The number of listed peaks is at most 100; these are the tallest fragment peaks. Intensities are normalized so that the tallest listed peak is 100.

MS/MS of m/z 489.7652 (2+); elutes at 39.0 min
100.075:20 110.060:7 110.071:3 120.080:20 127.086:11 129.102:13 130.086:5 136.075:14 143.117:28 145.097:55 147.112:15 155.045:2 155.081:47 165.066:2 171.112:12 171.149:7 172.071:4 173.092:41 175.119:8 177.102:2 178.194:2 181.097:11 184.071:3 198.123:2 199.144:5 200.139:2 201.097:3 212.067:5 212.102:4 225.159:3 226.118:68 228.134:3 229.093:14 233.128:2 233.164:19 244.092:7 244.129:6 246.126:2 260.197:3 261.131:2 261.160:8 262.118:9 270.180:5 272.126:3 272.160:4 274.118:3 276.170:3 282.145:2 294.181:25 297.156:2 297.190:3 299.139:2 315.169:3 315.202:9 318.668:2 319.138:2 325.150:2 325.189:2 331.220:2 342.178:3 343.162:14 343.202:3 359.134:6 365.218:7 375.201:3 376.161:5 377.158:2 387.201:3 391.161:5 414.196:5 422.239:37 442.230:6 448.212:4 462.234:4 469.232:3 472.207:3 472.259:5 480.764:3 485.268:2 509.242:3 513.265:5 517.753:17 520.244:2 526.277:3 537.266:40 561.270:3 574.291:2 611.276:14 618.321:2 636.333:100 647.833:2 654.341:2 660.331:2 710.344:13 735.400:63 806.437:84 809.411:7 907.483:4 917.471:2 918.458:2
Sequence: ATAVVDGAFK
Probability correct: 0.99
Other candidates: -
Modified residues: none
Formula: C44H71N11O14
Explained intensity: 64%
Bond coverage: 9 of 9
Organism: Homo sapiens
Precursor neutral mass: 977.516 Da
Residues whose order the peaks leave open: none
Interpreted peaks: 147.112 (y1); 294.181 (y2); 365.218 (y3); 422.239 (y4); 537.266 (y5); 636.333 (y6); 318.668 (y6++); 735.400 (y7); 806.437 (y8); 907.483 (y9); 173.092 (b2); 244.129 (b3); 129.102 (y1-H2O); 130.086 (y1-NH3); 276.170 (y2-H2O); 520.244 (y5-NH3); 618.321 (y6-H2O); 155.081 (b2-H2O); 226.118 (b3-H2O); 325.189 (b4-H2O); 145.097 (a2); 480.764 (precursor-H2O++); 171.149 (VV-CO internal); 199.144 (VV internal); 244.092 (DGA internal); 272.160 (TAV internal); 343.162 (VDGA internal); 391.161 (DGAF internal); 120.080 (immonium F)
Further peaks fit a co-eluting peptide: GIVVYTGDR, charge 2, m/z 490.26; its peaks: 171.112 (b2); 175.119 (y1); 270.180 (b3); 448.212 (y4); 611.276 (y5); 710.344 (y6); 809.411 (y7)

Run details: The sample material stems from Homo sapiens. Experimental condition: material: retinal pigment epithelium, organelle-enriched fraction; clinical group: early AMD (Minnesota Grading System stage 2). Proteolysis was carried out with trypsin. Source instrument: Orbitrap Fusion Lumos.